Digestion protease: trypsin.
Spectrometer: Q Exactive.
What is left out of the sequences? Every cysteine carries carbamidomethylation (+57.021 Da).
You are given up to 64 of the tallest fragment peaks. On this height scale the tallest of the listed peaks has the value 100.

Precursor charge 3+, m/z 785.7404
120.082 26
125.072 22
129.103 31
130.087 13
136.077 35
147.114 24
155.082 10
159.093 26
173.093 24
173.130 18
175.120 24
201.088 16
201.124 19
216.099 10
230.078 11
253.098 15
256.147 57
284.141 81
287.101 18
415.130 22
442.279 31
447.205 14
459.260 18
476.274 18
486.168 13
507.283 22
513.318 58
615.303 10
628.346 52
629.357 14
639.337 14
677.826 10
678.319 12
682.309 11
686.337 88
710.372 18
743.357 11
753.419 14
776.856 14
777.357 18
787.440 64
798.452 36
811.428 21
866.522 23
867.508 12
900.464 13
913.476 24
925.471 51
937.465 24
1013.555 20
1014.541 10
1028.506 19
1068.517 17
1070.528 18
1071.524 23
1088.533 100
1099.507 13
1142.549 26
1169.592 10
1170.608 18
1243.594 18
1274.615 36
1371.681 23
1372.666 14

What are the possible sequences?
ISGERPIIM[Oxidation]VTNDDGIDAPGLR
Posterior probability: 99%
Other possibilities: none found

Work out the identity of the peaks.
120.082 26 ?
125.072 22 ?
129.103 31 ?
130.087 13 ?
136.077 35 ?
147.114 24 ?
155.082 10 ?
159.093 26 ?
173.093 24 ?
173.130 18 a2
175.120 24 y1
201.088 16 ?
201.124 19 b2
216.099 10 ?
230.078 11 ?
253.098 15 ?
256.147 57 ?
284.141 81 ?
287.101 18 ?
415.130 22 ?
442.279 31 y4
447.205 14 ?
459.260 18 ?
476.274 18 ?
486.168 13 ?
507.283 22 b9++
513.318 58 y5
615.303 10 ?
628.346 52 y6
629.357 14 ?
639.337 14 ?
677.826 10 ?
678.319 12 ?
682.309 11 ?
686.337 88 ?
710.372 18 ?
743.357 11 ?
753.419 14 b7
776.856 14 ?
777.357 18 ?
787.440 64 ?
798.452 36 y8
811.428 21 ?
866.522 23 b8
867.508 12 ?
900.464 13 ?
913.476 24 y9
925.471 51 ?
937.465 24 ?
1013.555 20 b9
1014.541 10 ?
1028.506 19 y10
1068.517 17 ?
1070.528 18 ?
1071.524 23 ?
1088.533 100 ?
1099.507 13 ?
1142.549 26 y11
1169.592 10 ?
1170.608 18 ?
1243.594 18 y12
1274.615 36 ?
1371.681 23 ?
1372.666 14 ?